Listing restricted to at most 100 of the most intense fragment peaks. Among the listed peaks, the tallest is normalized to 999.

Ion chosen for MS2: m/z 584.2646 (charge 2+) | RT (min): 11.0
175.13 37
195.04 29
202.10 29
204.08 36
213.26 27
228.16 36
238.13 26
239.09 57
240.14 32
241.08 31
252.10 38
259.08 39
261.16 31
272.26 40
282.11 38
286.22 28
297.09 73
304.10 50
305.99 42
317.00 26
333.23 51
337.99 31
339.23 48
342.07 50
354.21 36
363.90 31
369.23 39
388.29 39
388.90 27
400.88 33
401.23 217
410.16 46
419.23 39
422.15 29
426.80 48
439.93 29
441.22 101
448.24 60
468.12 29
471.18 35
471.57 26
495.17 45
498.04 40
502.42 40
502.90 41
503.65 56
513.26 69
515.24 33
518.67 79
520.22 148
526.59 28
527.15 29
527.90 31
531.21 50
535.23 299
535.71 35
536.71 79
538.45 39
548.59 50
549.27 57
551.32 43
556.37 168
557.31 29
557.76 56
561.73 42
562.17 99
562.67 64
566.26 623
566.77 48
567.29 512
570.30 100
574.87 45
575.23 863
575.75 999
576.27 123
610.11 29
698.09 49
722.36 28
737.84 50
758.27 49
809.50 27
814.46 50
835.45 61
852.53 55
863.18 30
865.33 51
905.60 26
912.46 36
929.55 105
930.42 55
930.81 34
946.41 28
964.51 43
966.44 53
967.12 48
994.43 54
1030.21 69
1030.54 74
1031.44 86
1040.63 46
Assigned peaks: y2 204.08, y8 814.46, y9 929.55, y10 1030.54, b2 239.09, b3 354.21, b4 441.22, b9 964.51, b9-H2O 946.41, precursor-H2O++ 575.23, y9 iso1 930.42
Best hit: HTDSSTFSTGK (confidence 99%)
Modified residues: none | Formula: C48H74N14O20 | Matched intensity: 18% | Bond coverage: 5 of 10 | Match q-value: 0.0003 | Protein: Septin-type G domain-containing protein (AB1Y20_005346, A0AB34J3U6) | Protein positions: 132-142 | Stretches of unproven order: S5-T9, G10-K11

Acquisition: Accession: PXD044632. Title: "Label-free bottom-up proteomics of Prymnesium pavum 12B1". Species: Prymnesium parvum. The sample: strain: 12B1; material: lyophilized cell pellet; extract: tryptic peptides (urea/SDS lysate). Proteolytic enzyme: trypsin. Fragment spectra were generated by CID and measured on Orbitrap Fusion. Fragment masses are of low resolution, good to about 0.5 m/z.